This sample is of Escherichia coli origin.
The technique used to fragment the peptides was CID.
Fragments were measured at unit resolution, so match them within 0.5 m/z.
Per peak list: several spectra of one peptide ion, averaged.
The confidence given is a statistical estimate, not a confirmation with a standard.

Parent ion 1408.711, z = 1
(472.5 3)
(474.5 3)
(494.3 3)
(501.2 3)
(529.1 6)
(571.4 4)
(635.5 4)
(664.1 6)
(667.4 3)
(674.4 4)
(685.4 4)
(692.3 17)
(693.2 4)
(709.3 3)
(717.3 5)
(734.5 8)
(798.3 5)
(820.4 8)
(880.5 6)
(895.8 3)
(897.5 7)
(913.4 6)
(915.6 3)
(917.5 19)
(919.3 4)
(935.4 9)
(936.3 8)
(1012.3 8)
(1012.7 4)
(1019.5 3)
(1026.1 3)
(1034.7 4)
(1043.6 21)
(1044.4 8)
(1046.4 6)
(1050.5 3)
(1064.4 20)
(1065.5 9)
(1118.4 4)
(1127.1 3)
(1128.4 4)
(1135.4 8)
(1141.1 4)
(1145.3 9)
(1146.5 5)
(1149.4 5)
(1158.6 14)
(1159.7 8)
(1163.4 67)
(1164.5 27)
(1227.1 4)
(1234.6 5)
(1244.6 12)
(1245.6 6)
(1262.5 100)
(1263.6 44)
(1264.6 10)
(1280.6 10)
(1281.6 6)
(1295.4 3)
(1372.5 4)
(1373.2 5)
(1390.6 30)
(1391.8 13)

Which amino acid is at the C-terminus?
It is lysine (K).

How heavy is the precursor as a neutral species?
1407.704 Da; that is (m/z − 1.00728) times 1.

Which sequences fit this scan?
LHDYYKDEVVK, near certain

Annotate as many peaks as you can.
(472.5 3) none
(474.5 3) none
(494.3 3) none
(501.2 3) none
(529.1 6) none
(571.4 4) none
(635.5 4) none
(664.1 6) none
(667.4 3) none
(674.4 4) none
(685.4 4) none
(692.3 17) b5
(693.2 4) b5 13C
(709.3 3) none
(717.3 5) none
(734.5 8) none
(798.3 5) none
(820.4 8) b6
(880.5 6) none
(895.8 3) none
(897.5 7) none
(913.4 6) none
(915.6 3) none
(917.5 19) b7-H2O
(919.3 4) none
(935.4 9) b7
(936.3 8) none
(1012.3 8) none
(1012.7 4) none
(1019.5 3) none
(1026.1 3) none
(1034.7 4) none
(1043.6 21) y8
(1044.4 8) y8 13C
(1046.4 6) none
(1050.5 3) none
(1064.4 20) b8
(1065.5 9) b8 13C
(1118.4 4) none
(1127.1 3) none
(1128.4 4) none
(1135.4 8) none
(1141.1 4) none
(1145.3 9) none
(1146.5 5) none
(1149.4 5) none
(1158.6 14) y9
(1159.7 8) y9 13C
(1163.4 67) b9
(1164.5 27) b9 13C
(1227.1 4) none
(1234.6 5) none
(1244.6 12) b10-H2O
(1245.6 6) b10-H2O 13C
(1262.5 100) b10
(1263.6 44) b10 13C
(1264.6 10) none
(1280.6 10) none
(1281.6 6) none
(1295.4 3) none
(1372.5 4) none
(1373.2 5) none
(1390.6 30) precursor-H2O
(1391.8 13) none